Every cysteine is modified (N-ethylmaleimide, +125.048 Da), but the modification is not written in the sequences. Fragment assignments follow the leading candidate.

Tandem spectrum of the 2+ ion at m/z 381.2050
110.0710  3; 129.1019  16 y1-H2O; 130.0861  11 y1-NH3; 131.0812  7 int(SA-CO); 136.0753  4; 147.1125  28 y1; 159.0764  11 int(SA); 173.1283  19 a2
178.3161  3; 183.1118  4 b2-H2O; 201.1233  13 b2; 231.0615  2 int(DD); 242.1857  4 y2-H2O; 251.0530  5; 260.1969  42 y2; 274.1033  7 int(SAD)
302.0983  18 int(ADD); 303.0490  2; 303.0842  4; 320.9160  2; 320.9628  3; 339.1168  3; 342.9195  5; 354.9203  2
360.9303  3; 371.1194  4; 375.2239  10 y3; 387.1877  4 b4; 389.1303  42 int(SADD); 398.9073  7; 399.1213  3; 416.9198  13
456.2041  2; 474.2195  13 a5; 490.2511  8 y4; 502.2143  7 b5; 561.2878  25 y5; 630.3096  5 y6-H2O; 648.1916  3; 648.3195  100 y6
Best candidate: ISADDIK
P(correct): 0.99
Modified residues: none
Formula: C32H56N8O13
Calculated mass: 760.3967 Da
Intensity explained: 85%
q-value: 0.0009
Measured neutral mass: 760.395 Da
Residues the ladder does not order: none

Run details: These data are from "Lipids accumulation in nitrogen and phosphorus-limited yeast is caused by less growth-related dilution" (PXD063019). The study's record names Yarrowia lipolytica and Rhodotorula toruloides. Conditions of this sample: strain: IFO0880; material: cells; method: label-free data-dependent acquisition, Orbitrap Fusion Lumos. Protease: trypsin. Fragmentation | HCD.